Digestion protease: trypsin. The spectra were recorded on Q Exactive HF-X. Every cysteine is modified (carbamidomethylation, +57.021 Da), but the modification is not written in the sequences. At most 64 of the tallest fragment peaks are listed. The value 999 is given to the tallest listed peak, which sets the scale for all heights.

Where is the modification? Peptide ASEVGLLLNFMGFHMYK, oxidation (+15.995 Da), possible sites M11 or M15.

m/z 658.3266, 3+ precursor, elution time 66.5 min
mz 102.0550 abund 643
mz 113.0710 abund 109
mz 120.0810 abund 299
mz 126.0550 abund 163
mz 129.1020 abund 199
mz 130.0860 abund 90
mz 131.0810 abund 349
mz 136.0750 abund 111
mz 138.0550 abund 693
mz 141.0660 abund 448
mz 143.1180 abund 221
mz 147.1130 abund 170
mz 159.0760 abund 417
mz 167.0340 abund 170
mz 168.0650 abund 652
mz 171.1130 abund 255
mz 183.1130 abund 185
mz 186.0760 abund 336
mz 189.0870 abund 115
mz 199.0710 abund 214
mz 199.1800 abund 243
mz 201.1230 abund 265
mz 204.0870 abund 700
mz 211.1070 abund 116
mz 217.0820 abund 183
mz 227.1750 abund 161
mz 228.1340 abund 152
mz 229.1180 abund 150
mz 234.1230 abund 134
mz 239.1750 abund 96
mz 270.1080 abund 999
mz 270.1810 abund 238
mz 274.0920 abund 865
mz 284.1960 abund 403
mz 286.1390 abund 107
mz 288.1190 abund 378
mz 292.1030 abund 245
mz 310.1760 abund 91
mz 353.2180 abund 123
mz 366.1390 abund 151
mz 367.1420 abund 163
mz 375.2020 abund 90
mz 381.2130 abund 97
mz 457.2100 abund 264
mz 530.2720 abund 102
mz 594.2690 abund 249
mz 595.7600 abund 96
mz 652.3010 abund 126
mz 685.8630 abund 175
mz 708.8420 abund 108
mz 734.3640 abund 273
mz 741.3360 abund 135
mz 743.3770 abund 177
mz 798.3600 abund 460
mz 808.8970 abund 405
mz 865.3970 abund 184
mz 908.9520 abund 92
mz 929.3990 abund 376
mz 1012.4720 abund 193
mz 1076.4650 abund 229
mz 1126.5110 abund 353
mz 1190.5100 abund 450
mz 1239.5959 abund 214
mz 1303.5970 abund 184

The modification must be on M15, not on M11, to fit y3 at 457.2100, y4 at 594.2690 and y6 at 798.3600. It sits on M15: ASEVGLLLNFMGFHM[Oxidation]YK.

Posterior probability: 99%
Peak identities: 102.0550 = Imm-E, 120.0810 = Imm-F, 129.1020 = y1-H2O, 130.0860 = y1-NH3, 131.0810 = a2, 136.0750 = Imm-Y, 141.0660 = b2-H2O, 147.1130 = y1, 159.0760 = b2, 270.1080 = b3-H2O, 270.1810 = int VGL, 284.1960 = int GLL, 286.1390 = int EVG, 288.1190 = b3, 310.1760 = y2, 375.2020 = int LNF, 457.2100 = y3, 530.2720 = y4-CH4SO, 594.2690 = y4, 595.7600 = y9^2, 652.3010 = y10^2, 708.8420 = y11^2, 734.3640 = y6-CH4SO, 741.3360 = y5, 798.3600 = y6, 865.3970 = y7-CH4SO, 929.3990 = y7, 1012.4720 = y8-CH4SO, 1076.4650 = y8, 1126.5110 = y9-CH4SO, 1190.5100 = y9, 1239.5959 = y10-CH4SO, 1303.5970 = y10